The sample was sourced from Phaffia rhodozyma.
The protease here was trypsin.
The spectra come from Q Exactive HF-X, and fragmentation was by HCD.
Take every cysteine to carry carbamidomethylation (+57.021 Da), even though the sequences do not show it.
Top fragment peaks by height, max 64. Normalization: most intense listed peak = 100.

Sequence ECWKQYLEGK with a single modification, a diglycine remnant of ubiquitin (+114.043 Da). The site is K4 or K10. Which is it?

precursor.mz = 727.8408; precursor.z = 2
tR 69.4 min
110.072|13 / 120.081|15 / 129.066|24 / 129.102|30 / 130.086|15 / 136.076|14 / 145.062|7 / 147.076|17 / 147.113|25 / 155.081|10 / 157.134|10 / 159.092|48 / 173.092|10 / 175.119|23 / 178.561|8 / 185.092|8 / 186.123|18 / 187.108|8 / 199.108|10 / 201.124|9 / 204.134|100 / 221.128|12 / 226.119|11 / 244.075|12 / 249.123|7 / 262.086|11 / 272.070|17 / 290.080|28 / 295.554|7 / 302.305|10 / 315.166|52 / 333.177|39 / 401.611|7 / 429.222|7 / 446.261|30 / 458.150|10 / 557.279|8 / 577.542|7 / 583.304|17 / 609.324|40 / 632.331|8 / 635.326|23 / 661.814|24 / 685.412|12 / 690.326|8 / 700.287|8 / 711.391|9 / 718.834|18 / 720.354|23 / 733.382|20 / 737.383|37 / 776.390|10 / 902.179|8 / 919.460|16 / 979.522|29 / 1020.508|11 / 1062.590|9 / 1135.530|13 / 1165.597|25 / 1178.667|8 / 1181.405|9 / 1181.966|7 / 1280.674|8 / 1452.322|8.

Site: K4. Peptide: ECWK[GG]QYLEGK. Placement on K4 fits y2 at 204.134, y3 at 333.177 and y5 at 609.324; placement on K10 does not.

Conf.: secure
Fragment assignments:
129.102,y1-H2O
130.086,y1-NH3
136.076,imm Y
147.113,y1
159.092,imm W
186.123,y2-H2O
187.108,y2-NH3
204.134,y2
262.086,a2
272.070,b2-H2O
290.080,b2
315.166,y3-H2O
333.177,y3
429.222,internal WK[GG]
446.261,y4
458.150,b3-H2O
557.279,internal WK[GG]Q
583.304,y8(2+)
609.324,y5
700.287,b4-H2O
718.834,p-H2O(2+)
720.354,y6-NH3
737.383,y6
979.522,y7
1165.597,y8